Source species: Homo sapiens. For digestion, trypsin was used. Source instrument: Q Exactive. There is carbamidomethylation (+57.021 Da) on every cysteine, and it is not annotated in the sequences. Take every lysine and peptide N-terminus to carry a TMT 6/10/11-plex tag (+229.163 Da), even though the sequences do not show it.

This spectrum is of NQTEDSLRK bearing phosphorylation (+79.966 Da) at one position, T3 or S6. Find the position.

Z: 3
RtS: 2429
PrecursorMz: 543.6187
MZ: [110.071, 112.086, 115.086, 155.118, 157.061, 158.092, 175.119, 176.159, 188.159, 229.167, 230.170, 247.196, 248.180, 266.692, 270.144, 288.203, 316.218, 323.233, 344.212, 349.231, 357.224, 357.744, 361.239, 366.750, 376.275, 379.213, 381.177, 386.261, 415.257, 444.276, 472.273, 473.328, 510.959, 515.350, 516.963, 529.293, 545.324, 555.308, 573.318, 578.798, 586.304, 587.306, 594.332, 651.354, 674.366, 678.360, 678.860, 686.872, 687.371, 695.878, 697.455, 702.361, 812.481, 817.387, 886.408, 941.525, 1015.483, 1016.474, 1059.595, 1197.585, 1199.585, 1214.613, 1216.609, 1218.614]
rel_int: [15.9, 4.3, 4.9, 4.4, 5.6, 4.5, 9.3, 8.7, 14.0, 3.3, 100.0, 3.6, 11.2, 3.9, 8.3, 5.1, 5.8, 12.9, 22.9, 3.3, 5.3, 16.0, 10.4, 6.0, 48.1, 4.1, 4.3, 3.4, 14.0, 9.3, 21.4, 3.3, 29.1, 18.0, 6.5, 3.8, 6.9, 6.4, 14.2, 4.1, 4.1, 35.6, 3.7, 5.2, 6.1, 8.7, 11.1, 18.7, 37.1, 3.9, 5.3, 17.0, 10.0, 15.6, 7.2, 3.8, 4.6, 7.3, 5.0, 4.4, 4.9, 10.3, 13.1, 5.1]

Ion(s) b3 at 573.318, b4 at 702.361 and b5 at 817.387: match for S6, no match for T3. S6 is the modified position, so the peptide reads NQTEDS[Phospho]LRK.

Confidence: 0.99
What each peak is: imm(R-NH3) = 112.086 | intact tag = 230.170 | y2^2 = 266.692 | a1 = 316.218 | y3^2 = 323.233 | b1 = 344.212 | y4-H3PO4^2 = 357.744 | y1 = 376.275 | y5-H3PO4^2 = 415.257 | a2 = 444.276 | b2 = 472.273 | parent-H3PO4^3 = 510.959 | y2-NH3 = 515.350 | a3 = 545.324 | b3-H2O = 555.308 | b3 = 573.318 | y8-H3PO4^2 = 594.332 | a4 = 674.366 | b4 = 702.361 | b5 = 817.387 | b6-H3PO4 = 886.408 | y7-H3PO4 = 1059.595